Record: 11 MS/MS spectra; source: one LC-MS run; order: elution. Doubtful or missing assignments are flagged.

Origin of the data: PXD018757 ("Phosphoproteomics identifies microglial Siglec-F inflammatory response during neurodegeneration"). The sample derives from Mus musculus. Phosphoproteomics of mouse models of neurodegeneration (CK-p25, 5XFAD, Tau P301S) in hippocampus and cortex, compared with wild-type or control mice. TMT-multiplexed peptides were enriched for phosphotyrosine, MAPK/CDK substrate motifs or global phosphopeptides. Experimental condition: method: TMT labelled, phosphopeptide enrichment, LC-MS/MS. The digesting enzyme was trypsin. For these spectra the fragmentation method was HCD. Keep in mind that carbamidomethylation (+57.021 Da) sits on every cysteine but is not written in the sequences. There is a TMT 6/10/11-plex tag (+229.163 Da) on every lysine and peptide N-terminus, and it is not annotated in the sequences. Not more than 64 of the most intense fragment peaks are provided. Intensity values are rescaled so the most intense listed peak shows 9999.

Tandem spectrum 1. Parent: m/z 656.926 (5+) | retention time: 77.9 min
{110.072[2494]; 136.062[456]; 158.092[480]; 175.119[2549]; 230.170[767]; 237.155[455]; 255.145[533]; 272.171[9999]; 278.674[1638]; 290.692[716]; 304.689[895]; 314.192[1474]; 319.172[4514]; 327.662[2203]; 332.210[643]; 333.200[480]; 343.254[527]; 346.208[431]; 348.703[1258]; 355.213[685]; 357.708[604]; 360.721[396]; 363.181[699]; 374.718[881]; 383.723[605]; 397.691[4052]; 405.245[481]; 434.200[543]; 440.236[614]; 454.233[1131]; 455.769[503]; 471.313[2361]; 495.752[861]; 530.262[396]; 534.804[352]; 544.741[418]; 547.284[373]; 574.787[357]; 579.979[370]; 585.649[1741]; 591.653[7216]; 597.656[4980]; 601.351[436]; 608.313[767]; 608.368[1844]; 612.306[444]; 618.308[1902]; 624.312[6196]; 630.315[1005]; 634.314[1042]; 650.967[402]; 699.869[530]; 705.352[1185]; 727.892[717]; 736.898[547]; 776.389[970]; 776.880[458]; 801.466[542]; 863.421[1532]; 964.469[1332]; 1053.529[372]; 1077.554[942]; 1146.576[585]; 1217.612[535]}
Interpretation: LQHT(+79.97)GPADDGATRSPSIDS(+79.97)IQKDPR (prob. 35%); alternatively LQHT(+79.97)GPADDGATRS(+79.97)PSIDSIQKDPR (prob. 25%); alternatively LQHT(+79.97)GPADDGATRSPS(+79.97)IDSIQKDPR (prob. 10%); alternatively LQHTGPADDGATRS(+79.97)PSIDS(+79.97)IQKDPR (prob. 10%)
The fragments leave the site open.
Fragment assignments (top candidate): y1 175.12 | y2 272.17 | y8++ 634.31 | b1 343.25 | b2 471.31 | b3 608.37 | b3++ 304.69 | y1-NH3 158.09 | y2-NH3 255.15 | b4-H3PO4++ 346.21 | b5-H3PO4++ 374.72 | b9-H3PO4 1146.58 | internal-QKD 601.35 | immonium H 110.07 | whole tag 230.17

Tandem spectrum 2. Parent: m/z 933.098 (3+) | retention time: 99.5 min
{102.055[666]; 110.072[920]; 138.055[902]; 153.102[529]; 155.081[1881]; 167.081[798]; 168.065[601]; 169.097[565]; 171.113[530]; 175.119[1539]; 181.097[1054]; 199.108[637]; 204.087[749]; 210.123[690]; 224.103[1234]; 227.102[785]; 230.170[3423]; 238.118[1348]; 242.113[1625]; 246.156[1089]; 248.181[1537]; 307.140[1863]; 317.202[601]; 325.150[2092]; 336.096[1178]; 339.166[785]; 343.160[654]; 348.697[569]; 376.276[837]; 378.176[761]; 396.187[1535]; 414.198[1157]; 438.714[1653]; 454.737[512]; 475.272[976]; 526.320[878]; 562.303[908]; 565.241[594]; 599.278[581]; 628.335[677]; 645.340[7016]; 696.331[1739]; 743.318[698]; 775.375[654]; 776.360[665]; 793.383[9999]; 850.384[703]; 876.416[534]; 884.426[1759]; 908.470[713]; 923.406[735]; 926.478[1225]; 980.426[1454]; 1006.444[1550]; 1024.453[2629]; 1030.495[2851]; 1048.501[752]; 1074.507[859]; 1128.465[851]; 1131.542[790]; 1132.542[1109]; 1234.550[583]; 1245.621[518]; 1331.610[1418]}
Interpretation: SGTST(+79.97)PTTPGSTAITPGT(+79.97)PPSYSSR (prob. 80%)
Fragment assignments: y1 175.12 | y5 599.28 | y6 696.33 | y7 793.38 | y10 1128.47 | b1 317.20 | b3 475.27 | b4 562.30 | b5 743.32 | y7-H2O 775.38 | y7-NH3 776.36 | y8-H3PO4 876.42 | y8-H3PO4++ 438.71 | y10-H3PO4 1030.50 | y11-H3PO4 1131.54 | b5-H3PO4 645.34 | b7-H2O 923.41 | b8-H2O 1024.45 | internal-PG 155.08 | internal-PT-CO 171.11 | internal-PT-H2O 181.10 | internal-PT 199.11 | internal-PGS-H2O 224.10 | internal-PGS 242.11 | internal-PGT(+79.97) 336.10 | internal-TPGS 343.16 | internal-PGSTA 414.20 | whole tag 230.17 | y11-H3PO4 M+1 1132.54

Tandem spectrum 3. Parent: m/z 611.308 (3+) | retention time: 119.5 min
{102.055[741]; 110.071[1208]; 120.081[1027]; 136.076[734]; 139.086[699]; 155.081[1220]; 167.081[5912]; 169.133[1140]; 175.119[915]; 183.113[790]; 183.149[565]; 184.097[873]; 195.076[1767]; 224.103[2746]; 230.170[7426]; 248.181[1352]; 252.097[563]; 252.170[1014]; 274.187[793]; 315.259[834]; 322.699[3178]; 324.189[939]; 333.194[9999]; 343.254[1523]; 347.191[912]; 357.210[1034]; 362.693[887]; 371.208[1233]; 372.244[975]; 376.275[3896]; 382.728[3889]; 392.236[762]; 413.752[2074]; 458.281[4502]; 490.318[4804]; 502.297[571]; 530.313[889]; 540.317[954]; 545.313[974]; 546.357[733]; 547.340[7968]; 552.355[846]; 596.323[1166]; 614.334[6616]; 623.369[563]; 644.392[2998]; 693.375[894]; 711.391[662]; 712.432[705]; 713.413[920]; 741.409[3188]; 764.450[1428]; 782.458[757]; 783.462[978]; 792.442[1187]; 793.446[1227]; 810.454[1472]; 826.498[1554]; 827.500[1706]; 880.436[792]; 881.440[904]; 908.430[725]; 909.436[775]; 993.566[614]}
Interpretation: LDSS(+79.97)PVLS(+79.97)PGNK (prob. 99%)
Bond coverage: 8 of 11
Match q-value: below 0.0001
Protein: Misshapen-like kinase 1 (Mink1, Q9JM52)
Species: Mus musculus
Fragment assignments: y1 376.28 | y2 490.32 | y3 547.34 | y4 644.39 | y4++ 322.70 | b1 343.25 | b2 458.28 | b3 545.31 | b6 908.43 | y3-NH3 530.31 | y5-H3PO4 713.41 | y5-H3PO4++ 357.21 | y6-H3PO4 826.50 | y6-H3PO4++ 413.75 | b4-H3PO4 614.33 | b5-H3PO4 711.39 | b6-H3PO4 810.45 | a1 315.26 | a6 880.44 | whole tag 230.17 | b6 M+1 909.44

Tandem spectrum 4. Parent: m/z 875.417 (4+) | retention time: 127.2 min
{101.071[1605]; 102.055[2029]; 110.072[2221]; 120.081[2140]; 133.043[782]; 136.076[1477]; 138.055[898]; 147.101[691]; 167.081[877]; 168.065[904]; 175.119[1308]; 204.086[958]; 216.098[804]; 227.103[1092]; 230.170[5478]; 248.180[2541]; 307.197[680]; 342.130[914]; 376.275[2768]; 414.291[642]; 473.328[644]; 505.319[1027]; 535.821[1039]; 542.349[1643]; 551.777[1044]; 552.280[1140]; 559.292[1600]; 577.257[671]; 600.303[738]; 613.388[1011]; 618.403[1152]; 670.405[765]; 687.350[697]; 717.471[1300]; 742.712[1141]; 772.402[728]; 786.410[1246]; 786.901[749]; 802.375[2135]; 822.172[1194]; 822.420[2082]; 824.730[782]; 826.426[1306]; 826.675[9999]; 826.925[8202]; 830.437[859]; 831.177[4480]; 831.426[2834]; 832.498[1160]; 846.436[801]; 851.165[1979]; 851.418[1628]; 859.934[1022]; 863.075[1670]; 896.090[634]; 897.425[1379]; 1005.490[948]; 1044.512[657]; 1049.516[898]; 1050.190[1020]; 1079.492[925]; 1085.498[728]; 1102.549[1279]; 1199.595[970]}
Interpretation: AIQAGCS(+79.97)QEEDSVSLQSLSPPPSTGSLSNSR (prob. 35%); alternatively AIQAGCSQEEDSVSLQSLS(+79.97)PPPSTGSLSNSR (prob. 30%); alternatively AIQAGCSQEEDS(+79.97)VSLQSLSPPPSTGSLSNSR (prob. 10%); alternatively AIQAGCSQEEDSVSLQS(+79.97)LSPPPSTGSLSNSR (prob. 10%)
The fragments leave the site open.
Fragment assignments (top candidate): y1 175.12 | y10 1005.49 | y11 1102.55 | y11++ 551.78 | y12 1199.60 | y12++ 600.30 | b2 414.29 | b3 542.35 | b4 613.39 | b5 670.41 | b6 830.44 | y21-H2O++ 1049.52 | immonium Q 101.07 | immonium E 102.06 | immonium C(cam) 133.04 | whole tag 230.17 | y11++ M+1 552.28

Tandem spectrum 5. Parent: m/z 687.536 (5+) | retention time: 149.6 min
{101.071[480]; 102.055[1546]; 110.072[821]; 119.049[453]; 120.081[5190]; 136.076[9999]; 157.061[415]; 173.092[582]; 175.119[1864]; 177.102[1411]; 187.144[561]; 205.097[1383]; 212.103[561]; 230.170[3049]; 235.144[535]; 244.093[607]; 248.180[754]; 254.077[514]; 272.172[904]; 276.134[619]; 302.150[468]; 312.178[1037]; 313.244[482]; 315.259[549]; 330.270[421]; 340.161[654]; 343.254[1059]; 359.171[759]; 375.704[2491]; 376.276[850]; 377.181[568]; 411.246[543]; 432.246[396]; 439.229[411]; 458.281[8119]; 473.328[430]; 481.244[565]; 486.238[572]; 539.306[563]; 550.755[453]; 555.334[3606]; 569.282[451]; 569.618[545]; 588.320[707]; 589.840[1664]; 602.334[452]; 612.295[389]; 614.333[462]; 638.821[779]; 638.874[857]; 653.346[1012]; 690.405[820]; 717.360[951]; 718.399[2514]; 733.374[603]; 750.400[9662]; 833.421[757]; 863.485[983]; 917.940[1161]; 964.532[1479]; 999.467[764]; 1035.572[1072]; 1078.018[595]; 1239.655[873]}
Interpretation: LDPYDS(+79.97)SEDDKEYVGFATLPNQVHR (prob. 55%); alternatively LDPYDSS(+79.97)EDDKEYVGFATLPNQVHR (prob. 40%)
The fragments leave the site open.
Protein: Septin-4 (Septin4, P28661)
Species: Mus musculus
Fragment assignments (top candidate): y1 175.12 | y2 312.18 | y3 411.25 | y4 539.31 | y5 653.35 | y6 750.40 | y6++ 375.70 | y7 863.49 | y7++ 432.25 | y8 964.53 | y9 1035.57 | y11 1239.66 | b1 343.25 | b2 458.28 | b3 555.33 | b4 718.40 | b5 833.42 | y6-NH3 733.37 | b12-H3PO4++ 917.94 | b13-H3PO4++ 999.47 | a1 315.26 | a4 690.41 | internal-AT 173.09 | internal-GF-CO 177.10 | internal-GF 205.10 | internal-PN 212.10 | internal-GFA 276.13 | internal-PNQ 340.16 | internal-GFAT 377.18 | internal-PNQV 439.23 | internal-DDK 588.32 | internal-DKE 602.33 | internal-EDDK 717.36 | immonium Q 101.07 | immonium E 102.06 | immonium H 110.07 | immonium F 120.08 | immonium Y 136.08 | whole tag 230.17

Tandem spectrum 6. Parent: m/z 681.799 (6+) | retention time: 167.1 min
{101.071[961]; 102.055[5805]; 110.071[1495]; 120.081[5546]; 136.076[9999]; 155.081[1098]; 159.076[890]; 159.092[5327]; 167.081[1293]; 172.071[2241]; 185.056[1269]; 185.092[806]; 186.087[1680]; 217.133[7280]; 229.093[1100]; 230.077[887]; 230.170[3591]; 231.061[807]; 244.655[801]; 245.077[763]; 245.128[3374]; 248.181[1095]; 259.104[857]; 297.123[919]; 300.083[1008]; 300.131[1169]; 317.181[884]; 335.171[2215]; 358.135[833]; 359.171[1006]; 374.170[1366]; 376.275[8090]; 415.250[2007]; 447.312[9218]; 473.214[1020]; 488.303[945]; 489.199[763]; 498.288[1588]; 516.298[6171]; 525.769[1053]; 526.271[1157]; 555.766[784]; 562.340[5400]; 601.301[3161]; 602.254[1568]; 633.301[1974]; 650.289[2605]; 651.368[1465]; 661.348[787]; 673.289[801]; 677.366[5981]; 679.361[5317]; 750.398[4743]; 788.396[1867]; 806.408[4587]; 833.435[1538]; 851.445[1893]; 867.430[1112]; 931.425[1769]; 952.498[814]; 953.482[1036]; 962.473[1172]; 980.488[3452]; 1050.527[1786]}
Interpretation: GQTYATEWS(+79.97)DDESGNPFGGNEANGGANPFEDDAK (prob. 60%); alternatively GQTYATEWSDDES(+79.97)GNPFGGNEANGGANPFEDDAK (prob. 25%)
The fragments leave the site open.
Protein: Protein kinase C and casein kinase substrate in neurons protein 1 (Pacsin1, Q61644)
Species: Mus musculus
Fragment assignments (top candidate): y1 376.28 | y2 447.31 | y3 562.34 | y4 677.37 | y5 806.41 | y6 953.48 | y7 1050.53 | y7++ 525.77 | b2 415.25 | b3 516.30 | b4 679.36 | b5 750.40 | b6 851.45 | b7 980.49 | y5-H2O 788.40 | b3-H2O 498.29 | b4-H2O 661.35 | b6-H2O 833.44 | b7-H2O 962.47 | a3 488.30 | a4 651.37 | a7 952.50 | internal-GN 172.07 | internal-AN 186.09 | internal-PF-CO 217.13 | internal-GGN 229.09 | internal-DD 231.06 | internal-DE 245.08 | internal-PF 245.13 | internal-SGN 259.10 | internal-ANGG 300.13 | internal-GGNE 358.14 | internal-NPF 359.17 | internal-PFE 374.17 | internal-PFGGN 473.21 | internal-PFED 489.20 | internal-PFGGNE 602.25 | immonium Q 101.07 | immonium E 102.06 | immonium F 120.08 | immonium Y 136.08 | immonium W 159.09 | whole tag 230.17 | y7++ M+1 526.27

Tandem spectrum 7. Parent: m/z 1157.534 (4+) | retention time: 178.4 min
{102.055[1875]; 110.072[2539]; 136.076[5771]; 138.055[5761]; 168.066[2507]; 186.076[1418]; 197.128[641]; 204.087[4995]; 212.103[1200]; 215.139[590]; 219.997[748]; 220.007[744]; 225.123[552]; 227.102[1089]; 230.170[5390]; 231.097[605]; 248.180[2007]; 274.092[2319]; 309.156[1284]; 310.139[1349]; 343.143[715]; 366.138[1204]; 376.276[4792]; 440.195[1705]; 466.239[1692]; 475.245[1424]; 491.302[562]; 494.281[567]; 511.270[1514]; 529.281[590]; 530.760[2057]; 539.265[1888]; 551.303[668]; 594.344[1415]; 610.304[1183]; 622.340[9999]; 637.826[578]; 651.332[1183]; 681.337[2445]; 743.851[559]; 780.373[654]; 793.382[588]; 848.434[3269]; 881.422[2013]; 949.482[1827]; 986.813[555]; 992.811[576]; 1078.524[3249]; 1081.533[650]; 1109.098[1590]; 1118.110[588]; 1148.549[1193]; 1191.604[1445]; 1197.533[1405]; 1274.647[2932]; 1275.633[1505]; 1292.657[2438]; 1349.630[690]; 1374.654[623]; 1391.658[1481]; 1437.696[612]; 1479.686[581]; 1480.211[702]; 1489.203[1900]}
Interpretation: TYGAPETELTYPPNMVAAPLAEEEHVS(+79.97)S(+79.97)ATSITECDK (prob. 30%); alternatively TYGAPETELTYPPNMVAAPLAEEEHVS(+79.97)SAT(+79.97)SITECDK (prob. 20%); alternatively TYGAPETELTYPPNMVAAPLAEEEHVSS(+79.97)AT(+79.97)SITECDK (prob. 20%)
The fragments leave the site open.
Fragment assignments (top candidate): y1 376.28 | y2 491.30 | y3 651.33 | y4 780.37 | y5 881.42 | y7 1081.53 | b2 494.28 | b3 551.30 | b4 622.34 | b6 848.43 | b7 949.48 | b8 1078.52 | b9 1191.60 | b10 1292.66 | y19-H3PO4++ 1197.53 | b10-H2O 1274.65 | b11-H2O 1437.70 | a4 594.34 | internal-LT-H2O 197.13 | internal-PN 212.10 | internal-LT 215.14 | internal-PE 227.10 | internal-ET 231.10 | internal-PPN 309.16 | internal-PNM 343.14 | internal-PPNM 440.20 | internal-PPNMV 539.27 | internal-PPNMVA 610.30 | immonium E 102.06 | immonium H 110.07 | immonium Y 136.08 | whole tag 230.17

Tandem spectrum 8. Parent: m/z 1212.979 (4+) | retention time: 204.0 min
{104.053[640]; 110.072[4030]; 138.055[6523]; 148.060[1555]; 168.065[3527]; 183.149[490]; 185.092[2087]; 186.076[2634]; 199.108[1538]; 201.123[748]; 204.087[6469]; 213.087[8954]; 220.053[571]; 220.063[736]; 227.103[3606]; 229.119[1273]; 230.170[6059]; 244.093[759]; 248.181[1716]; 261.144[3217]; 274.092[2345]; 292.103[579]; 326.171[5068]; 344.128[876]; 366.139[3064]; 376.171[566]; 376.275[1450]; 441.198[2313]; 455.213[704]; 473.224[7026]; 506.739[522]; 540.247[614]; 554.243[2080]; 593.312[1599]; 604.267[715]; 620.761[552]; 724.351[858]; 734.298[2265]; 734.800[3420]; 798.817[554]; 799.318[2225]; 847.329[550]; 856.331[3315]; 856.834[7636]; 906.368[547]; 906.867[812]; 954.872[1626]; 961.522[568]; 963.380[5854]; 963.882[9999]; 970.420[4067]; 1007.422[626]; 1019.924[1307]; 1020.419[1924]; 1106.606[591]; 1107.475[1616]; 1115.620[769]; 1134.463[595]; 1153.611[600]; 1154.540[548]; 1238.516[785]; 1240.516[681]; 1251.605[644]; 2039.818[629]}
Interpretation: FSEMMDHMGGDEDVDLPEVDGADDDS(+79.97)QDS(+79.97)DDEKMPDLE (prob. 90%)
Bond coverage: 16 of 37
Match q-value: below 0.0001
Protein: Prostaglandin E synthase 3 (Ptges3, Q9R0Q7)
Species: Mus musculus
Fragment assignments: y1 148.06 | y2 261.14 | y3 376.17 | y4 473.22 | y5 604.27 | y6 961.52 | b3 593.31 | b4 724.35 | b6 970.42 | b7 1107.48 | b7++ 554.24 | b8 1238.52 | b11++ 734.30 | b12++ 798.82 | b13++ 856.33 | b15++ 963.38 | b16++ 1019.92 | y4-H2O 455.21 | b13-H2O++ 847.33 | internal-DGA 244.09 | internal-DLP 326.17 | internal-MPD 344.13 | internal-PEVD 441.20 | immonium M 104.05 | immonium H 110.07 | whole tag 230.17 | b11++ M+1 734.80 | b15++ M+1 963.88 | b16++ M+1 1020.42

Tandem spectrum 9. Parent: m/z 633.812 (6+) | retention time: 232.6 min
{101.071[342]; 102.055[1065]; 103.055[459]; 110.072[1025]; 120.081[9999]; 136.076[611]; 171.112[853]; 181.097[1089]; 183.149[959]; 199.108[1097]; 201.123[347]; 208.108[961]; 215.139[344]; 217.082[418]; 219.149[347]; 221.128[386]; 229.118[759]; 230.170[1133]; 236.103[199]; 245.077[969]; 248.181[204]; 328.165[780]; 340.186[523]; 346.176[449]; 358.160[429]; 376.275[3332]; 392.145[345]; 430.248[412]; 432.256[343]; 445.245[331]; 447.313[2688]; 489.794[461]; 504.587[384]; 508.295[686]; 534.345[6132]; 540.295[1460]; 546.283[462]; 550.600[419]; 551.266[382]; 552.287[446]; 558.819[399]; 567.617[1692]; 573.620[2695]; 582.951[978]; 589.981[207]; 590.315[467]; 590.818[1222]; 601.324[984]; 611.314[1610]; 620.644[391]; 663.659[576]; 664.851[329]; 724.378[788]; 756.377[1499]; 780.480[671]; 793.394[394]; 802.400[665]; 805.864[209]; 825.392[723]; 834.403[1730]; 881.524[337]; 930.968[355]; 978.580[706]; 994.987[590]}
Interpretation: M(+15.99)KESETFS(+79.97)DSS(+79.97)PIEIIDEFPTFVSAK (prob. 60%); alternatively M(+15.99)KESETFS(+79.97)DS(+79.97)SPIEIIDEFPTFVSAK (prob. 15%); alternatively M(+15.99)KESETFSDS(+79.97)S(+79.97)PIEIIDEFPTFVSAK (prob. 10%)
The fragments leave the site open.
Protein: Reticulon-4 (Rtn4, Q99P72)
Species: Mus musculus
Fragment assignments (top candidate): y1 376.28 | y2 447.31 | y3 534.35 | y5 780.48 | y6 881.52 | y7 978.58 | y7++ 489.79 | b3++ 432.26 | b5++ 540.30 | b6++ 590.82 | b9-H3PO4++ 756.38 | internal-PT-CO 171.11 | internal-PT-H2O 181.10 | internal-PT 199.11 | internal-ID-CO 201.12 | internal-ES 217.08 | internal-ID 229.12 | internal-DE 245.08 | internal-FPT-H2O 328.17 | internal-PIE 340.19 | internal-FPT 346.18 | internal-IDE 358.16 | internal-DEF 392.15 | internal-PTFV 445.25 | immonium E 102.06 | immonium F 120.08 | whole tag 230.17

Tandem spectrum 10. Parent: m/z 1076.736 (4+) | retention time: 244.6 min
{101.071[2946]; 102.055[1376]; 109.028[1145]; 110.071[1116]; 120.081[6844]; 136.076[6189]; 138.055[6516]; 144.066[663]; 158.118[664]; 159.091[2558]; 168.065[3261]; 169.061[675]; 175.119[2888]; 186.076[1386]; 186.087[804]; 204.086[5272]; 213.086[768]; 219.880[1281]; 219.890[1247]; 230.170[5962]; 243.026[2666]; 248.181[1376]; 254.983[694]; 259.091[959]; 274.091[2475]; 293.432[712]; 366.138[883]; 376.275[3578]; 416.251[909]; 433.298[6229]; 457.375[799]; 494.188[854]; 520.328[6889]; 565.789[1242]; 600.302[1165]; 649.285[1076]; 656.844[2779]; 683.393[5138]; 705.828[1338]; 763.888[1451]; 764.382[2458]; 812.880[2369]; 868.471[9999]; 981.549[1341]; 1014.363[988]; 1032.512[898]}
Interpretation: KEDS(+79.97)DDS(+79.97)LVDYGEGVNGQFNEDGSFIGQYSGK (prob. 90%)
Bond coverage: 7 of 31
Protein: Neuronal cell adhesion molecule (Nrcam, Q810U4)
Species: Mus musculus
Fragment assignments: y1 376.28 | y2 433.30 | y3 520.33 | y4 683.39 | y6 868.47 | y7 981.55 | b3++ 416.25 | b6-H3PO4++ 565.79 | b7-H3PO4++ 649.29 | b8-H3PO4++ 705.83 | b10-H3PO4++ 812.88 | internal-GQ 186.09 | immonium Q 101.07 | immonium E 102.06 | immonium F 120.08 | immonium Y 136.08 | whole tag 230.17

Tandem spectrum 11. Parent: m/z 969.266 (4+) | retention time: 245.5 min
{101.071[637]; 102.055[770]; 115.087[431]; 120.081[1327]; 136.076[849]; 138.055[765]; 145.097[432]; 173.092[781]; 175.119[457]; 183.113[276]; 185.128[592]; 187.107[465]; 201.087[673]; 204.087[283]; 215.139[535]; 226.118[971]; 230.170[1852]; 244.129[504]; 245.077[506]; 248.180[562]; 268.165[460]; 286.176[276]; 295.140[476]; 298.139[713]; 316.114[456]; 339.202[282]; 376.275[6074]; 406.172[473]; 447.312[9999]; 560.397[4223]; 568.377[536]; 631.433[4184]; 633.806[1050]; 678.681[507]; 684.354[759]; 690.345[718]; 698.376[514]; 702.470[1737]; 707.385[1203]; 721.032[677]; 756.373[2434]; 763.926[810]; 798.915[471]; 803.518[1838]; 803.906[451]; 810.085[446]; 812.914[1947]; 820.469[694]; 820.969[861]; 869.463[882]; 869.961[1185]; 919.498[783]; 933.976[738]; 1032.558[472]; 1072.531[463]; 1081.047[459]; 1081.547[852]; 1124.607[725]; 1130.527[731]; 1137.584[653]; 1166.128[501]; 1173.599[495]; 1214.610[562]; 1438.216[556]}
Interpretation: RLSNVSSSGS(+79.97)INLLES(+79.97)PQLATLAEDVTAALAK (prob. 25%); alternatively RLSNVSSS(+79.97)GSINLLES(+79.97)PQLATLAEDVTAALAK (prob. 20%); alternatively RLSNVSS(+79.97)SGSINLLES(+79.97)PQLATLAEDVTAALAK (prob. 20%); alternatively RLSNVS(+79.97)SSGSINLLES(+79.97)PQLATLAEDVTAALAK (prob. 15%)
The fragments leave the site open.
Fragment assignments (top candidate): y1 376.28 | y2 447.31 | y3 560.40 | y4 631.43 | y5 702.47 | y6 803.52 | b12++ 756.37 | b13++ 812.91 | b14++ 869.46 | b15++ 933.98 | b3-H2O 568.38 | b10-H2O++ 633.81 | b11-H2O++ 690.35 | b12-H3PO4++ 707.39 | b13-H3PO4++ 763.93 | b13-H2O++ 803.91 | b14-H3PO4++ 820.47 | b18-H3PO4++ 1081.05 | b19-H3PO4++ 1137.58 | internal-AT-CO 145.10 | internal-AT 173.09 | internal-LA 185.13 | internal-VS 187.11 | internal-AE 201.09 | internal-TL 215.14 | internal-PQ 226.12 | internal-TAA 244.13 | internal-ED 245.08 | internal-LAT-H2O 268.17 | internal-LAT 286.18 | internal-AED 316.11 | internal-PQL 339.20 | immonium Q 101.07 | immonium E 102.06 | whole tag 230.17 | b14-H3PO4++ M+1 820.97 | b14++ M+1 869.96 | b18-H3PO4++ M+1 1081.55